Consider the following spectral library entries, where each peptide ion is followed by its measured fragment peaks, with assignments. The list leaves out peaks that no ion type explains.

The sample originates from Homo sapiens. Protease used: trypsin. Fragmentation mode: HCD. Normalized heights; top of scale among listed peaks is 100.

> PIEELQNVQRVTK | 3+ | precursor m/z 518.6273
101.071 12 Imm-Q
102.055 10 Imm-E
129.102 46 y1-H2O
130.086 28 y1-NH3
147.113 53 y1
183.149 100 a2
211.144 21 b2
248.160 11 y2
340.186 13 b3
354.167 4 internal-IEE-H2O
372.177 11 internal-IEE
469.227 17 b4
478.265 4 y8-NH3^2
543.325 14 y9^2
582.314 4 b5
604.330 20 b10^2
607.843 25 y10^2
631.390 27 y5
663.357 19 y11-H2O^2
663.850 12 y11-NH3^2
672.367 74 y11^2
728.905 45 y12^2
730.451 14 y6
844.500 22 y7
972.554 6 y8
Chance of being right: 99%